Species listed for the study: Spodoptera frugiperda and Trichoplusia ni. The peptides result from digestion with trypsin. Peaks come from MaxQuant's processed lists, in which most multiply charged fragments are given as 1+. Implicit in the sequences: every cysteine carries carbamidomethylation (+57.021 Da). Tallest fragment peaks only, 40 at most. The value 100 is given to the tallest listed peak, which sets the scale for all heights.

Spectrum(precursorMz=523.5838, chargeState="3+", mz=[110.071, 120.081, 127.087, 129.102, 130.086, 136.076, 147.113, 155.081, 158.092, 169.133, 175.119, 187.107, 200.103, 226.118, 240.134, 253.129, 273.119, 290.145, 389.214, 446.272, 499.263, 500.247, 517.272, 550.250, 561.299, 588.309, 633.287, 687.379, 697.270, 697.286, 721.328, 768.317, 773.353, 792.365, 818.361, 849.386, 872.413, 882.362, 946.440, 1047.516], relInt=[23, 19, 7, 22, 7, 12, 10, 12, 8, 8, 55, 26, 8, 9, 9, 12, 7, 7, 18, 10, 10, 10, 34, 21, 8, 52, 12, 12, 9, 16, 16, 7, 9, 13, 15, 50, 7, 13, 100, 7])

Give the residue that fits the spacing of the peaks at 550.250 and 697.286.
For a gap of 147.036, the match is methionine (M) with oxidation, with residue mass 147.035.

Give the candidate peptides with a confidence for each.
1. KEEYM[+15.9949]ANVAQVDR [confident, 99%]

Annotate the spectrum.
136.076 = imm. Y, 158.092 = y1-NH3, 175.119 = y1, 200.103 = internal-AQ, 240.134 = b2-H2O, 273.119 = y2-NH3, 290.145 = y2, 389.214 = y3, 499.263 = y4-H2O, 500.247 = y4-NH3, 517.272 = y4, 550.250 = b4, 588.309 = y5, 633.287 = b5-CH4SO, 687.379 = y6, 697.286 = b5, 768.317 = b6, 882.362 = b7

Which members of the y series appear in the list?
y1, y2, y3, y4, y5 and y6.